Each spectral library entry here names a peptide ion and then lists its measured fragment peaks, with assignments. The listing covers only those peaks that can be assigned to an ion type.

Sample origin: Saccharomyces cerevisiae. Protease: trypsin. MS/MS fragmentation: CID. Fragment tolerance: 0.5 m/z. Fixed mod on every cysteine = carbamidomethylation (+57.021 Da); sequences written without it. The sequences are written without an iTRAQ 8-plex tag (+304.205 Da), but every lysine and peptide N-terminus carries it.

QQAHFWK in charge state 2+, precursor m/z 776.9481
(637.32,100) [y2] (916.38,92) [b5] (1102.46,75) [b6]
(921.58,68) [y4] (632.27,64) [b3] (1120.58,42) [y6]
(784.36,39) [y3] (561.15,38) [b2] (992.42,32) [y5]
(433.21,21) [b1] (741.29,18) [a4] (768.07,14) [prec-H2O^2]
(767.38,12) [y3-NH3] (785.47,9) [y3 M+1] (922.65,9) [y4 M+1]
(614.18,7) [b3-H2O] (533.20,5) [a2]
Match probability: 99%